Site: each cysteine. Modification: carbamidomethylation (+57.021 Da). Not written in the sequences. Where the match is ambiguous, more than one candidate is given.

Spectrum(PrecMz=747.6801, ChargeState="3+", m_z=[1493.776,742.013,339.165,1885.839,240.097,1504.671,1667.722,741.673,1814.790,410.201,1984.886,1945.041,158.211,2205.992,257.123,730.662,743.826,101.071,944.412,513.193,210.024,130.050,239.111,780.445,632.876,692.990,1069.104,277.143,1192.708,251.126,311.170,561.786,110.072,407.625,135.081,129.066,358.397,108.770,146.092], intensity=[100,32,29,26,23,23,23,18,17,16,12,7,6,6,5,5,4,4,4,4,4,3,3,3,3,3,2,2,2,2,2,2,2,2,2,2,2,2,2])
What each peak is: 513.193 [y4], 1504.671 [y14], 1667.722 [y15], 1814.790 [y16], 1885.839 [y17], 1984.886 [y18], 257.123 [b2], 129.066 [y1-H2O], 130.050 [y1-NH3], 743.826 [y14-H2O 2+], 239.111 [b2-H2O], 240.097 [b2-NH3], 339.165 [b3-NH3], 410.201 [b4-NH3], 101.071 [a1], 741.673 [parent-H2O 3+], 742.013 [parent-NH3 3+], 110.072 [imm(H)]
ID: QQVAFYGQTLGQAQAHSQEQ with a sodium ion in place of a proton (+21.982 Da); the site is not settled [low, 40%]
Observed mass: 2240.018 Da

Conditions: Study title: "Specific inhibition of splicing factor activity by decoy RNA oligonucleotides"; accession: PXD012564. Species: Homo sapiens. Sample details: strain: HEK293; material: nuclear extract; extract: biotinylated RNA oligonucleotide pull-down. Protein cleavage by trypsin. MS/MS acquired on Q Exactive. The peak lists were processed by MaxQuant, which moves fragments of known charge to their 1+ m/z.